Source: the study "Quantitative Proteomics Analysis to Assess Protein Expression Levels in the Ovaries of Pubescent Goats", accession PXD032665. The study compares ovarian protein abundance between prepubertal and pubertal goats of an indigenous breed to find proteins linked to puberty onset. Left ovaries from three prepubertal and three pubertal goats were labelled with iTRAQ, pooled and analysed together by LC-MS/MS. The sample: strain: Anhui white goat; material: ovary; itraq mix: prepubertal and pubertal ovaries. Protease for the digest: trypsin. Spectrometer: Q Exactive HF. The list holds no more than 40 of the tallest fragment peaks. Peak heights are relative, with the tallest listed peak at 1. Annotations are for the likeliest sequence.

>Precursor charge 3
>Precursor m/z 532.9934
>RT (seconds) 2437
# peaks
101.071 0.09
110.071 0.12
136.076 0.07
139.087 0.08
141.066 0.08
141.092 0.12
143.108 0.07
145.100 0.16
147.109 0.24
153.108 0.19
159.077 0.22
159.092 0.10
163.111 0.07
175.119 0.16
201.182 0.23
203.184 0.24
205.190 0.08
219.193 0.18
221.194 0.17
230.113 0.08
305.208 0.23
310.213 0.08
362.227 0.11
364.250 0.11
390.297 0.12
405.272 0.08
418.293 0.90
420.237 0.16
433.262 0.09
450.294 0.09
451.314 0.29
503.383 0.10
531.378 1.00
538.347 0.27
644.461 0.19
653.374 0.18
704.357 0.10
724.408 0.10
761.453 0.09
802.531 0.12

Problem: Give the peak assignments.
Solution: int. TG-18 at 141.07; int. TG at 159.08; int. TGA at 230.11; a1 at 390.30; b1 at 418.29; y1 at 451.31; a2 at 503.38; b2 at 531.38; y2 at 538.35; b3 at 644.46; y3 at 653.37; y4 at 724.41; b5 at 802.53

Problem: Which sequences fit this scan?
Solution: (+304.21)-ILITGAADSK(+304.21)
Chance of being right: 99%

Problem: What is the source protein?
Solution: WD and tetratricopeptide repeats protein 1 (WDTC1, A0A452E8R3), residues 106 to 115 (shared; other genes: 4).

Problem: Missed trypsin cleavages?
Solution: Zero missed sites.